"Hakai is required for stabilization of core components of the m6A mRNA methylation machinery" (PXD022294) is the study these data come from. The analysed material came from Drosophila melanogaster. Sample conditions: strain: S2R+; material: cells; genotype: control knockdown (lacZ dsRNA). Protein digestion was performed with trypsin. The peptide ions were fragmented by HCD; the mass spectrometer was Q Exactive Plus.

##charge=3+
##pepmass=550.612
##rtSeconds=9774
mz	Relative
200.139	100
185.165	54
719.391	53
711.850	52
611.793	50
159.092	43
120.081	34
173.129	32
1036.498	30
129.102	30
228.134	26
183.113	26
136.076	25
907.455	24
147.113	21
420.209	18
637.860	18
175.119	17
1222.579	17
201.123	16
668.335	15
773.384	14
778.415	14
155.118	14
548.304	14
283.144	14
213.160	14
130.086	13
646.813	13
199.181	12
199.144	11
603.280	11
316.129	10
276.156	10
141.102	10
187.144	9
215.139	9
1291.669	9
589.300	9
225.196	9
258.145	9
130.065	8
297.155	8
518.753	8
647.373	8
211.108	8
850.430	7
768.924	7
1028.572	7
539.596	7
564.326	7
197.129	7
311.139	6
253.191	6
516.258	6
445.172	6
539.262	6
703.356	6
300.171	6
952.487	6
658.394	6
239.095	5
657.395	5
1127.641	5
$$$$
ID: NLSLWEEMVKGSEK (high)
Molecular formula: C72H116N18O24S
Monoisotopic mass: 1648.8131 Da
Intensity explained: 58%
Backbone bonds with an ion: 11 of 13
Organism: Drosophila melanogaster
Fragment assignments:
ion	m/z
y1-18	129.10
y1-17	130.09
y1	147.11
Imm-W	159.09
int(LS-28)	173.13
int(LS-18)	183.11
a2	200.14
int(LS)	201.12
b2-17	211.11
b2	228.13
y2-18	258.15
y2	276.16
b3-18	297.16
int(LW)	300.17
int(WE)	316.13
y4	420.21
int(WEE)	445.17
y9^2+	518.75
y5	548.30
y10-17^2+	603.28
y10^2+	611.79
y6	647.37
y11^2+	668.34
y12^2+	711.85
y7	778.42
y8	907.46
y9	1036.50
y10	1222.58